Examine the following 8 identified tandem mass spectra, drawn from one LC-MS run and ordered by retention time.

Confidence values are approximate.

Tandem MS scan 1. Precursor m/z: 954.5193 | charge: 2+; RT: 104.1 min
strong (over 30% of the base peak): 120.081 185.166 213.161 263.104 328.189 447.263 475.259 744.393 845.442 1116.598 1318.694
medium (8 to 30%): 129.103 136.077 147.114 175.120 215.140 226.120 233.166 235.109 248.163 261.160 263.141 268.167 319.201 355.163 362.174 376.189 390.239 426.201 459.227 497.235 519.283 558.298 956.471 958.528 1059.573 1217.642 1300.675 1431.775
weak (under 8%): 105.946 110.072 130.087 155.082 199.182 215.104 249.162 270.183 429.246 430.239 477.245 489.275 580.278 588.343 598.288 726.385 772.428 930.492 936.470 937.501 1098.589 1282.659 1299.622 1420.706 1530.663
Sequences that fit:
* IVDFITTGTLTPQEAATK with an M+2 precursor (firm)
Bonds covered: 15 of 17
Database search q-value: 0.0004
From protein: Translation initiation factor eIF2B subunit epsilon (GCD6, P87163)
Organism: Candida albicans
Neutral mass: 1907.024 Da (M+2 peak)
Ion assignments: {"y7": 744.393, "b3": 328.189, "y13": 1318.694, "b4": 475.259, "a4": 447.263, "a2": 185.166, "y8": 845.442, "y11": 1116.598, "internal-DF": 263.104, "imm(F)": 120.081, "b2": 213.161, "internal-DF-CO": 235.109, "y12": 1217.642, "internal-DFI": 376.189, "internal-VDF": 362.174, "y9": 958.528, "y1-H2O": 129.103, "y4": 390.239, "internal-PQE": 355.163, "internal-IT": 215.140, "internal-PQ": 226.120, "internal-PQEA": 426.201, "y1": 147.114, "y10": 1059.573, "y2": 248.163, "internal-FI-CO": 233.166, "internal-PQEAA": 497.235, "y14": 1431.775, "y5": 519.283, "internal-FI": 261.160, "y13-H2O": 1300.675, "y3": 319.201, "b5": 588.343, "internal-VD": 215.104, "y7-H2O": 726.385, "y1-NH3": 130.087, "internal-PQEAAT": 598.288, "b7-H2O": 772.428, "b9-H2O": 930.492, "y11-H2O": 1098.589}

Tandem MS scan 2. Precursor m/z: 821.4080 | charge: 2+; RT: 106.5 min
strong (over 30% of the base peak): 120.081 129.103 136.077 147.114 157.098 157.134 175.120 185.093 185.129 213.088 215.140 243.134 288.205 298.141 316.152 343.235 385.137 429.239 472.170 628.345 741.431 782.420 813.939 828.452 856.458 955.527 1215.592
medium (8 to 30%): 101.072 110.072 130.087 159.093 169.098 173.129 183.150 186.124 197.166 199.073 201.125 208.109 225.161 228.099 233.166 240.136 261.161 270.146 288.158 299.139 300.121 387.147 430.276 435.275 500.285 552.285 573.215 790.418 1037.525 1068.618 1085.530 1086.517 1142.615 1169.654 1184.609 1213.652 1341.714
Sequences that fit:
* SPDGDTLVDLPQDLR with an M+1 precursor (good)
Bonds covered: 10 of 14
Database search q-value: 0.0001
From protein: RNA polymerase-associated protein CTR9 (CTR9, A0A1D8PQM5)
Organism: Candida albicans
Neutral mass: 1640.801 Da (M+1 peak)
Ion assignments: {"y2": 288.205, "y5": 628.345, "y6": 741.431, "y7": 856.458, "y8": 955.527, "y1": 175.120, "internal-DTLV": 429.239, "a2": 157.098, "internal-PDGD": 385.137, "b2": 185.093, "b5": 472.170, "b3": 300.121, "y9": 1068.618, "y10": 1169.654, "imm(Q)": 101.072, "b6": 573.215, "y12": 1341.714}

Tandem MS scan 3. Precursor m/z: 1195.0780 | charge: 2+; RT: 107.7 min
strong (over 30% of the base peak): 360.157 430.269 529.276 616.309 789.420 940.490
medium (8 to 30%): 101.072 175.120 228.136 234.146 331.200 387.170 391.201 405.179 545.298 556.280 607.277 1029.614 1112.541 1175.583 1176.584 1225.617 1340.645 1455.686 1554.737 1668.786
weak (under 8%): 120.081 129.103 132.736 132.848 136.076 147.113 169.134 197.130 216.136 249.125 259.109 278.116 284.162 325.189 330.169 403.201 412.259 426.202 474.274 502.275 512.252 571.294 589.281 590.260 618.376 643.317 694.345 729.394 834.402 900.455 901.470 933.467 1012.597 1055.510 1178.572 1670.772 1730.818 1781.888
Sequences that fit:
* INYSELNVDDIGDPNISPQER with an M+1 precursor (firm)
Bonds covered: 15 of 20
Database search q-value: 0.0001
From protein: Protein SDS23 (SDS24, Q5A744)
Organism: Candida albicans
Neutral mass: 2388.141 Da (M+1 peak)
Ion assignments: {"y8": 940.490, "y5": 616.309, "y4": 529.276, "y13": 1455.686, "y10": 1112.541, "b2": 228.136, "y11": 1225.617, "y15": 1668.786, "y1": 175.120, "b5": 607.277, "imm(Q)": 101.072, "y12": 1340.645, "y14": 1554.737, "b3": 391.201, "imm(Y)": 136.076, "internal-PNI": 325.189, "y16": 1781.888, "b8": 933.467, "internal-SEL": 330.169, "b7": 834.402, "y6": 729.394, "y9": 1055.510, "y4-NH3": 512.252}

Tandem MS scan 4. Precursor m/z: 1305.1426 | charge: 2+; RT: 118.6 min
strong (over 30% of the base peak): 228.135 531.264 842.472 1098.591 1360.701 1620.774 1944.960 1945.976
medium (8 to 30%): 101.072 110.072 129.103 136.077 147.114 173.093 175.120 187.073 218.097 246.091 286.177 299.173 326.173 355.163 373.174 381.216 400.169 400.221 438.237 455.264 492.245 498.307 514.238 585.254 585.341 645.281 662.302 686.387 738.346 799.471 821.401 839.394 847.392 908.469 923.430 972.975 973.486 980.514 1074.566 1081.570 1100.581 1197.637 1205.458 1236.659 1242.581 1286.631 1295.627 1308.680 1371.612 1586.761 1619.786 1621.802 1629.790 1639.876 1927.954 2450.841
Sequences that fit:
* TALNMMPLDGSDYVPSDITSHTLK with an M+3 precursor (firm)
Bonds covered: 14 of 23
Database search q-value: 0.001
From protein: Coatomer subunit gamma (SEC21, A0A1D8PDE3)
Organism: Candida albicans
Neutral mass: 2608.271 Da (M+3 peak)
Ion assignments: {"y10": 1098.591, "y18 13C": 1945.976, "y18": 1944.960, "b5": 531.264, "internal-LN": 228.135, "y12": 1360.701, "b4": 400.221, "internal-PLD": 326.173, "y15": 1619.786, "b2": 173.093, "imm(Y)": 136.077, "b6-NH3": 645.281, "internal-ALN": 299.173, "y1-H2O": 129.103, "y1": 147.114, "internal-NM": 246.091, "internal-PLDGSD": 585.254, "imm(H)": 110.072, "y7": 799.471, "internal-LDGS": 373.174, "y6": 686.387, "y5": 585.341, "y18-NH3": 1927.954, "b5-NH3": 514.238, "y10-NH3": 1081.570, "y4": 498.307, "b6": 662.302, "y11": 1197.637, "y18++": 972.975, "b3": 286.177, "internal-NM-CO": 218.097}

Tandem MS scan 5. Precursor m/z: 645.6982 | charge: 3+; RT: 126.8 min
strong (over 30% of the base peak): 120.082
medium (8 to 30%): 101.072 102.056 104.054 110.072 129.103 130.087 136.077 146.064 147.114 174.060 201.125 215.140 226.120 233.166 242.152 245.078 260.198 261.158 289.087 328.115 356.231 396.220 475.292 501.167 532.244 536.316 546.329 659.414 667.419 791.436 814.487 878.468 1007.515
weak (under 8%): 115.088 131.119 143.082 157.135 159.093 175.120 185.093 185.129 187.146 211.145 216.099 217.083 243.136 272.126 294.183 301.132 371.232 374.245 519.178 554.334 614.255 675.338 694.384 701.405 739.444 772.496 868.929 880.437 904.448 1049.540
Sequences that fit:
* NKLPTLFIESPSAFEIK with an M+1 precursor (firm)
Bonds covered: 11 of 16
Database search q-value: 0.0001
From protein: ATP-dependent permease (ADP1, A0A1D8PT53)
Organism: Candida albicans
Neutral mass: 1934.073 Da (M+1 peak)
Ion assignments: {"imm(F)": 120.082, "y1-H2O": 129.103, "y7": 791.436, "b6": 667.419, "y1": 147.114, "b7": 814.487, "y8": 878.468, "imm(E)": 102.056, "y9": 1007.515, "y1-NH3": 130.087, "internal-PSAFE": 532.244, "internal-TLFI": 475.292, "b2-NH3": 226.120, "y4": 536.316, "b3": 356.231, "y2": 260.198, "y7++": 396.220, "y6": 694.384, "b5": 554.334, "internal-SPS": 272.126, "internal-LFI": 374.245, "y3-H2O": 371.232}

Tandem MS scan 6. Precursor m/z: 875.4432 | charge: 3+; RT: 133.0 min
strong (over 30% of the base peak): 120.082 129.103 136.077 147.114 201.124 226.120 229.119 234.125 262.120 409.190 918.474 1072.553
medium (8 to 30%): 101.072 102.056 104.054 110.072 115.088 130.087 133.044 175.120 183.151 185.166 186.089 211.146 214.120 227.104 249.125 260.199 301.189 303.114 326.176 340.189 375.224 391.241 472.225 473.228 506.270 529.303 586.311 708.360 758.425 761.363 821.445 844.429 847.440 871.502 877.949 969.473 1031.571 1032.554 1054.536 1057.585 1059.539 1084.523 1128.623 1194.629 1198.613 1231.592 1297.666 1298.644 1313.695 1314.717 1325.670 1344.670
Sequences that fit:
* VEFNDRPLTPQMYLANNIDMLK with an M+2 precursor (good)
* VEFNDRPLTPQ(deam)MYLANNIDMLK with an M+1 precursor (speculative)
Bonds covered: 12 of 21
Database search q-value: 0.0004
From protein: dynamin GTPase (MGM1, Q5AFB7)
Organism: Candida albicans
Neutral mass: 2623.308 Da (M+2 peak)
Ion assignments for the first candidate: {"imm(F)": 120.082, "imm(Y)": 136.077, "internal-PQ": 226.120, "a2": 201.124, "b9": 1072.553, "internal-FN": 262.120, "b2": 229.119, "internal-FN-CO": 234.125, "y1": 147.114, "y1-H2O": 129.103, "y8": 918.474, "y9": 1031.571, "y1-NH3": 130.087, "y7": 847.440, "y2": 260.199, "imm(Q)": 101.072, "imm(E)": 102.056, "y10": 1194.629, "internal-PL": 211.146, "internal-PL-CO": 183.151, "y4": 506.270, "b11": 1297.666, "imm(M)": 104.054, "y11": 1325.670, "y3": 391.241, "internal-AN": 186.089, "b6": 761.363, "b9-H2O": 1054.536, "b4-H2O": 472.225}

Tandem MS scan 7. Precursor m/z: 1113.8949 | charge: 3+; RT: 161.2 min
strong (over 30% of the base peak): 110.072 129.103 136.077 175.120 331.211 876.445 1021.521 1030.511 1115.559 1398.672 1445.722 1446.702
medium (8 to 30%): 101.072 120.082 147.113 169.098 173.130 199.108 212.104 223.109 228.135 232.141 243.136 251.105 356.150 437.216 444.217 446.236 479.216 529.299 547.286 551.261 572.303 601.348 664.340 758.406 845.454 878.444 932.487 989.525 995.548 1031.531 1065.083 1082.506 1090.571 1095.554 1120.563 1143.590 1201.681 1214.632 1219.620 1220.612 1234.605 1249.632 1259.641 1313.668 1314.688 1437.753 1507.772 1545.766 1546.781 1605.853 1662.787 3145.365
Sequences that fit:
* KLTGESLDGEIAVSYLDTPEETLSEITDVGR with an M+2 precursor (firm)
Bonds covered: 15 of 30
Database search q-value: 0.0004
From protein: Mitochondrial 54S ribosomal protein MRPL50 (CAALFM_C207030CA, A0A1D8PHU0)
Organism: Candida albicans
Neutral mass: 3338.663 Da (M+2 peak)
Ion assignments: {"y13": 1445.722, "b21-H2O++": 1115.559, "imm(Y)": 136.077, "b27++": 1446.702, "y8": 876.445, "y1": 175.120, "b10": 1030.511, "y3": 331.211, "b12": 1214.632, "internal-EI": 243.136, "y9": 989.525, "internal-SY-CO": 223.109, "y2": 232.141, "b11": 1143.590, "internal-TP": 199.108, "y14": 1546.781, "internal-SYLD": 479.216, "y11": 1219.620, "b15-H2O": 1545.766, "b11++": 572.303, "y4": 446.236, "b5": 529.299, "y10": 1090.571, "y5": 547.286, "internal-SY": 251.105}

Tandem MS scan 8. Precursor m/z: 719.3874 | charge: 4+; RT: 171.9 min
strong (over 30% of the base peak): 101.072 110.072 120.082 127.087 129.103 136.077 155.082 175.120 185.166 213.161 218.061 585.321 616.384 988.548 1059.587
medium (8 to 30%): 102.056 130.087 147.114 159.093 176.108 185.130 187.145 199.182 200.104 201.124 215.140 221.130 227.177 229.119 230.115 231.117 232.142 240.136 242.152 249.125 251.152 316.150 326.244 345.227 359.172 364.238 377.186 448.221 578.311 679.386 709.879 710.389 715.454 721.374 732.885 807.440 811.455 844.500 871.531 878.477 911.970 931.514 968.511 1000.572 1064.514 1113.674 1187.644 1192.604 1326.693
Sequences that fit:
* IHLVYANVTESDILLKEELDNFAAR with an M+1 precursor (good)
Bonds covered: 8 of 24
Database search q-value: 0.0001
From protein: NADH-cytochrome b5 reductase 1 (CBR1, Q59P03)
Organism: Candida albicans
Neutral mass: 2873.520 Da (M+1 peak)
Ion assignments: {"imm(F)": 120.082, "imm(Y)": 136.077, "imm(H)": 110.072, "y1": 175.120, "b2": 251.152, "b7": 811.455, "y9": 1064.514, "imm(E)": 102.056, "y10": 1192.604, "b3": 364.238, "b6-H2O": 679.386, "y5": 578.311, "y12++": 709.879, "internal-SDI": 316.150, "internal-VYAN": 448.221}

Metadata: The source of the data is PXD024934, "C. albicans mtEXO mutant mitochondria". Species of origin: Candida albicans. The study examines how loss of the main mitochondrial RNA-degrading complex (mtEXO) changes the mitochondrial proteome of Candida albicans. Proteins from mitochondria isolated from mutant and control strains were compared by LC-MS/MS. Sample conditions: material: isolated mitochondria; extract: FASP trypsin digest. Proteins were cut into peptides with trypsin. Spectra were acquired by HCD fragmentation; the instrument was LTQ Orbitrap Elite.